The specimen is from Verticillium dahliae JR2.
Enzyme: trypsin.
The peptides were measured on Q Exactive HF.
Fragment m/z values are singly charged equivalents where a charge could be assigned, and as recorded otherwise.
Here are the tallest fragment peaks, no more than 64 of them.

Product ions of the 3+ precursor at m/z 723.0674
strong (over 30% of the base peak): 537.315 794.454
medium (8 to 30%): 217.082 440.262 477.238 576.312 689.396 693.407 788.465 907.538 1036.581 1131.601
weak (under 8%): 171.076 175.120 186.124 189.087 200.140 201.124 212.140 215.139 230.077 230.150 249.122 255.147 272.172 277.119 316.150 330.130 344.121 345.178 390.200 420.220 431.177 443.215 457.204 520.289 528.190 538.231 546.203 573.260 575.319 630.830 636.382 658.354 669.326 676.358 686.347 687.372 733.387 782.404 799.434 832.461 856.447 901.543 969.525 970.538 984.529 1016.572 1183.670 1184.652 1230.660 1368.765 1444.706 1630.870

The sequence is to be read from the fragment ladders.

The precursor ion (m/z 723.0674, charge 3+) has a neutral mass of 2166.180 Da.

y series, read from the C-terminus, starting from water plus a proton (19.018):
y1 175.120: +156.102 = R
y2 272.172: +97.052 = P
y4 440.262: +168.090 = a gap, perhaps A + P
y5 537.315: +97.053 = P
y6 636.382: +99.067 = V
y7 693.407: +57.025 = G
y8 794.454: +101.047 = T
y9 907.538: +113.084 = L/I
y10 1036.581: +129.043 = E
y? 1368.765: +332.184 = an unresolved gap
Remaining mass between the last y ion and MH+: 798.42 = an unresolved gap

The b ladder begins at 1.007 (a proton) and is read from the N-terminus:
b2 230.150: +229.143 = a gap, perhaps K + T
b3 345.178: +115.028 = D
b5 573.260: +228.082 = a gap, perhaps M + P, or N + N
b6 686.347: +113.087 = L/I
b7 799.434: +113.087 = L/I
b8 856.447: +57.013 = G
b10 1131.601: +275.154 = a gap, perhaps F + K
b? 1630.870: +499.269 = an unresolved gap

Putting the steps together: <229.143>D<228.082>LLG<275.154>ELTGVP<168.090>PR. This is not a full sequence. Any L could be I.

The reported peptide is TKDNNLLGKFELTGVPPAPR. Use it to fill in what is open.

229.143 Da is TK, whose residues add up to 229.143.
228.082 Da is NN, whose residues add up to 228.086.
275.154 Da is KF, whose residues add up to 275.163.
168.090 Da is PA, whose residues add up to 168.090.
Its calculated mass is 2166.180 Da, and the precursor gives 2166.180.

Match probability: 0.99
Fragment assignments:
175.120: y1
272.172: y2
440.262: y4
537.315: y5
636.382: y6
693.407: y7
794.454: y8
907.538: y9
1036.581: y10
1368.765: y13
969.525: y18++
230.150: b2
345.178: b3
573.260: b5
686.347: b6
799.434: b7
856.447: b8
1131.601: b10
630.830: b11++
687.372: b12++
1630.870: b15
255.147: y2-NH3
520.289: y5-NH3
212.140: b2-H2O
669.326: b6-NH3
782.404: b7-NH3
420.220: b8-NH3++
658.354: a6
186.124: internal-GK
215.139: internal-LT
230.077: internal-DN
249.122: internal-FE-CO
277.119: internal-FE
344.121: internal-DNN
390.200: internal-FEL
457.204: internal-DNNL